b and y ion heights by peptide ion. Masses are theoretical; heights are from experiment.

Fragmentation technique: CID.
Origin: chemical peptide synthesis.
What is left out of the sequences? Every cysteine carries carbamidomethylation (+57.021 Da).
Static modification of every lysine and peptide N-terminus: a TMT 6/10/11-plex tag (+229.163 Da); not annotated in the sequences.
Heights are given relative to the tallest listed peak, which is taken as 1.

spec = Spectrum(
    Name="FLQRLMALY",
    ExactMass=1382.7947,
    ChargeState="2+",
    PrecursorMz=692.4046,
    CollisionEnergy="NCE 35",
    mz_array=[295.165,377.239,387.745,444.287,490.323,509.807,545.326,601.868,618.381,766.428,774.482,887.566,894.487,1007.571,1018.607,1089.644,1202.728],
    intensity_array=[0.040,0.100,0.120,0.060,0.090,0.240,0.730,1.000,0.060,0.050,0.030,0.010,0.080,0.200,0.060,0.110,0.040],
    ann=["y2","b1","b4^2+","b5^2+","b2","b6^2+","b7^2+","b8^2+","b3","y6","b4","b5","y7","y8","b6","b7","b8"]
)

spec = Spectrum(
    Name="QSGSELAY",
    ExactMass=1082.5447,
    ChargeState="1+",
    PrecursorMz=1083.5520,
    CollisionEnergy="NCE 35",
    mz_array=[358.229,445.261,502.282,589.314,718.357,831.441,902.478],
    intensity_array=[0.080,0.060,0.060,0.120,0.770,0.890,1.000],
    ann=["b1","b2","b3","b4","b5","b6","b7"]
)

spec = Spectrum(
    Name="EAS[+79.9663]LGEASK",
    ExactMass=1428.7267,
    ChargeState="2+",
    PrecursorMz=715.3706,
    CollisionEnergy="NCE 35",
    mz_array=[359.213,360.708,376.276,430.250,463.308,500.749,534.345,536.268,597.248,663.387,720.409,767.354,833.493,896.396,967.434,1000.491,1054.466,1071.528],
    intensity_array=[0.278,0.041,0.340,0.278,0.320,0.155,0.824,0.031,0.052,0.196,0.216,0.103,1.000,0.392,0.175,0.134,0.072,0.072],
    ann=["b1","y5^2+","y1","b2","y2","y7^2+","y3","y8^2+","b3","y4","y5","b5","y6","b6","b7","y7","b8","y8"]
)

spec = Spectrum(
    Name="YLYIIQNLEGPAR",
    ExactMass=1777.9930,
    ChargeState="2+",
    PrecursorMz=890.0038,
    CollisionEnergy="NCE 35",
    mz_array=[343.209,393.234,400.230,506.318,529.273,642.357,669.381,756.400,782.465,895.549,997.543,1023.608,1110.627,1137.651,1250.735,1273.690,1379.777,1386.774,1436.799,1604.889],
    intensity_array=[0.040,0.640,0.800,0.700,0.100,0.140,1.000,0.260,0.940,0.340,0.850,0.280,0.700,0.200,0.200,0.940,0.620,0.650,0.100,0.070],
    ann=["y3","b1","y4","b2","y5","y6","b3","y7","b4","b5","y9","b6","y10","b7","b8","y11","b9","y12","b10","b12"]
)